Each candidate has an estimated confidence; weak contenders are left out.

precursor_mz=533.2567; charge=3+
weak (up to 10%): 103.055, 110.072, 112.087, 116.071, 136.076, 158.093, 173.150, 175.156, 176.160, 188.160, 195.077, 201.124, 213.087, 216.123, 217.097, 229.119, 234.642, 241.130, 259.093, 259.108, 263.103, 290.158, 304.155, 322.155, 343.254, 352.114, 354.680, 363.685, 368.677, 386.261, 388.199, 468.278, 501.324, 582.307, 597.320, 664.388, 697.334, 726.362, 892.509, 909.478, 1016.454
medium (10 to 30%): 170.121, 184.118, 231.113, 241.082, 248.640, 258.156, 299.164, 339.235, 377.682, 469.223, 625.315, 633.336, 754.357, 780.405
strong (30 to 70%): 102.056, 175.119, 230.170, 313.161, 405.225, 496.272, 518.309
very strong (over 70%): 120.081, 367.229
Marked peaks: [(120.081, "F immonium"), (367.229, "b1"), (230.170, "whole tag"), (102.056, "E immonium"), (518.309, "y4-CH4SO"), (175.119, "y1"), (405.225, "y3-CH4SO"), (496.272, "b2"), (313.161, "b3++"), (633.336, "y5-CH4SO"), (625.315, "b3"), (339.235, "a1"), (248.640, "b2++"), (377.682, "b4++"), (241.082, "internal EE-H2O"), (754.357, "b4"), (184.118, "b1++"), (258.156, "y2-CH4SO"), (780.405, "y6-CH4SO"), (469.223, "y3"), (158.093, "y1-NH3"), (201.124, "internal DL-CO"), (368.677, "b4-H2O++"), (582.307, "y4"), (597.320, "a3"), (726.362, "a4"), (259.093, "internal EE"), (263.103, "internal FD"), (697.334, "y5"), (468.278, "a2"), (322.155, "y2"), (110.072, "H immonium"), (1016.454, "b6"), (112.087, "R-NH3 immonium"), (304.155, "b3-H2O++"), (229.119, "internal DL")]
Possible identities:
  [TMT6plex]-HEEEFDLFM[Oxidation]R	99%
Calculated monoisotopic mass: 1596.7445 Da
Intensity explained: 82%
Bond coverage: 9 of 9
Taxon: Mus musculus
Measured neutral mass: 1596.748 Da
Residues whose order the peaks leave open: none

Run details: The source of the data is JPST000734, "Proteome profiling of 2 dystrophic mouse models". The origin of the sample is Mus musculus. Sample conditions: strain: C57BL/6 background; material: tibialis anterior muscle; health: mixed: healthy and Duchenne muscular dystrophy models; multiplexed genotypes: wild type, mdx, mdx52 (3 mice each); fraction: IEF fraction 39. Protease: trypsin. Instrument and fragmentation method: Q Exactive, HCD.